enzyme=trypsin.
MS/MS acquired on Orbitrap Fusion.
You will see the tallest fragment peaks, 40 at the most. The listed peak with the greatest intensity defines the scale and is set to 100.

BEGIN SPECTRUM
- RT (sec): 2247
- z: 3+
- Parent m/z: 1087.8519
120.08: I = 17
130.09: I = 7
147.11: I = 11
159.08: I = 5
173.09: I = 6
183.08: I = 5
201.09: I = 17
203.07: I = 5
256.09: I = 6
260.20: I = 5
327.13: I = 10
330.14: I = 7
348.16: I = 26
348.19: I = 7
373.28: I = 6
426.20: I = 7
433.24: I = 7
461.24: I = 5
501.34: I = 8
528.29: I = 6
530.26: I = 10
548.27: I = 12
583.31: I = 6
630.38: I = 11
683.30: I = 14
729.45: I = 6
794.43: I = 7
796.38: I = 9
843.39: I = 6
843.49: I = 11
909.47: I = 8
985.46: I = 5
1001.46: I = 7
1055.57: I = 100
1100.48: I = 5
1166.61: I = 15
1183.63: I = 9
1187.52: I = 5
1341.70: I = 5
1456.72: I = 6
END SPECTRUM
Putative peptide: EAFLSPTSKDQADAADSADSAQPDNVEQLIK
Est. probability: 99%
Precursor error: +0.6 ppm
Bond coverage: 15 of 30
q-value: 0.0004
Neutral mass: 3260.534 Da
Residues whose order the peaks leave open: E1-A2, P6-A18, S20-A21, P23-D24
Explained peaks:
- 120.08: F immonium
- 130.09: y1-NH3
- 147.11: y1
- 159.08: int. SA
- 173.09: a2
- 183.08: b2-H2O
- 201.09: b2
- 203.07: int. DS
- 260.20: y2
- 327.13: int. PDN
- 330.14: b3-H2O
- 348.16: b3
- 348.19: int. FLS
- 373.28: y3
- 426.20: int. PDNV
- 433.24: a4
- 461.24: b4
- 501.34: y4
- 528.29: y9(2+)
- 530.26: b5-H2O
- 548.27: b5
- 583.31: y10-H2O(2+)
- 630.38: y5
- 683.30: int. PDNVEQ
- 729.45: y6
- 843.49: y7
- 985.46: y19-NH3(2+)
- 1055.57: y9
- 1166.61: y10-NH3
- 1183.63: y10
- 1341.70: y12
- 1456.72: y13